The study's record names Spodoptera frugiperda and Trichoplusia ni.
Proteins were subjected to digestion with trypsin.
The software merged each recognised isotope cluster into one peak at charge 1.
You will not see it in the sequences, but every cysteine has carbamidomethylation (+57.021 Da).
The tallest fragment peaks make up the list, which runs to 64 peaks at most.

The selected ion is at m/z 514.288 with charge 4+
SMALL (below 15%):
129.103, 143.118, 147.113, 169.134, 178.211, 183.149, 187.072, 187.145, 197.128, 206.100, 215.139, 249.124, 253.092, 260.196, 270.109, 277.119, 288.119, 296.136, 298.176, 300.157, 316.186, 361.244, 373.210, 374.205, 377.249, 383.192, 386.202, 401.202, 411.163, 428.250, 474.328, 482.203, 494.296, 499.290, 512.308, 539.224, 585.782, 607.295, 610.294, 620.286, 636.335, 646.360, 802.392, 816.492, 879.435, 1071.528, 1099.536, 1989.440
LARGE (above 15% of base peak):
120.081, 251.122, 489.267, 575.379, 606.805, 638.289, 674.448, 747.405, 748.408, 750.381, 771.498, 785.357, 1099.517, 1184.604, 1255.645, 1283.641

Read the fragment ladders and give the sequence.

The precursor m/z of 514.288 at charge 4+ translates to a neutral mass of 2053.123 Da.

From a start of water plus a proton (19.018), the y ions read from the C-terminal end:
y1 147.113: +128.095 = K
y2 260.196: +113.083 = L/I
y3 361.244: +101.048 = T
y4 474.328: +113.084 = L/I
y5 575.379: +101.051 = T
y6 674.448: +99.069 = V
y7 771.498: +97.050 = P
Last y ion to whole peptide (MH+): 1282.63 = an unread stretch

We read the b series from the N-terminus, starting from a proton (1.007):
b(n) 296.136: +295.129 = an unread stretch
b(n) 411.163: +115.027 = D
b(n) 482.203: +71.040 = A
b(n) 539.224: +57.021 = G
b(n) 638.289: +99.065 = V
b(n) 785.357: +147.068 = F
b(n) 1099.517: +314.160 = a mass that would fit K + W
b(n) 1283.641: +184.124 = a mass that would fit A + L/I

Reading, N- to C-terminus: [295.129]DAGVF[314.160][184.124]PVTLTLK (unresolved stretches are given as masses). Read L as L or I.

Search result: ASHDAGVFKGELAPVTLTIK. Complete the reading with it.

ASH weighs 295.128, for the gap of 295.129.
KGE weighs 314.159, for the gap of 314.160.
LA weighs 184.121, for the gap of 184.124.
Peptide mass: 2053.121 Da (calculated).

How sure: confident, 99%
Fragment ions: 120.081 -> immonium F, 129.103 -> y1-H2O, 147.113 -> y1, 169.134 -> internal PV-CO, 187.072 -> internal DA, 187.145 -> internal TL-CO, 197.128 -> internal PV, 215.139 -> internal TL, 253.092 -> internal HD, 260.196 -> y2, 296.136 -> b3, 298.176 -> internal PVT, 300.157 -> internal GEL, 316.186 -> internal TLT, 361.244 -> y3, 377.249 -> y7-H2O 2+, 411.163 -> b4, 428.250 -> internal KGEL, 474.328 -> y4, 482.203 -> b5, 512.308 -> internal PVTLT, 539.224 -> b6, 575.379 -> y5, 606.805 -> b12 2+, 610.294 -> a7, 620.286 -> b7-H2O, 638.289 -> b7, 674.448 -> y6, 771.498 -> y7, 785.357 -> b8, 1071.528 -> a11, 1099.517 -> b11, 1255.645 -> a13, 1283.641 -> b13